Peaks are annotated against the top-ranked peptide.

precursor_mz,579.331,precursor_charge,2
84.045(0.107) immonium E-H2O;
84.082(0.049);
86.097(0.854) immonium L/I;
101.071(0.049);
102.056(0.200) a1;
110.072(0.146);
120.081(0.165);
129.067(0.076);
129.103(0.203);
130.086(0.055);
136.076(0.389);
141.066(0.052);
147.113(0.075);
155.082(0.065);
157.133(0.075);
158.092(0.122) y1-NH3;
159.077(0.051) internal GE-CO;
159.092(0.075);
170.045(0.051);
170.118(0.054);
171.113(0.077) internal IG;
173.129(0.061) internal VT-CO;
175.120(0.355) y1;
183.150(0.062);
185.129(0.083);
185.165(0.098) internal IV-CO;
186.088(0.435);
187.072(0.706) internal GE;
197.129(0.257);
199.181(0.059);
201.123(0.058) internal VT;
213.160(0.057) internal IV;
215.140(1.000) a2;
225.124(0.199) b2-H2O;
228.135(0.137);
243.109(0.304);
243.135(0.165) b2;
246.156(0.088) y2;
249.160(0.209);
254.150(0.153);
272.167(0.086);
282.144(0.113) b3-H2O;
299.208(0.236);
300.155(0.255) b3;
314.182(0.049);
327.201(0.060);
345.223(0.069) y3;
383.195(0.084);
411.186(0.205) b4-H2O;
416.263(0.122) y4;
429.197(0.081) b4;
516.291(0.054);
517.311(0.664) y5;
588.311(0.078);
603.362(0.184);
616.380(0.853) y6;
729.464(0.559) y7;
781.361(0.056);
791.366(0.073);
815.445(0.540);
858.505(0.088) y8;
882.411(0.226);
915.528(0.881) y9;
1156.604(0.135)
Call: EIGEIVTAVAR
Confidence in the match: confident
Formula: C50H88N14O17 | Calculated monoisotopic mass: 1156.6452 Da | Share of listed intensity explained: 61% | Protein match: histidine kinase (SMACR_00616, A0A8S8ZHC5) | Position in protein: 186-196 | Organism: Sordaria macrospora | Measured neutral mass: 1156.647 Da

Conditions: The sample comes from Sordaria macrospora. Conditions of this sample: material: mycelium; medium: Sordaria Westergaard's medium with 50 nM biotin and 40 mg/L arginine; time: 4 days growth; treatment: biotin boost 10 µM, 30 min; extract: biotin affinity purification (Strep-Tactin). The digest was prepared with trypsin. Spectrometer: Q Exactive HF. Where isotope peaks gave a fragment's charge, it was converted to its singly charged m/z.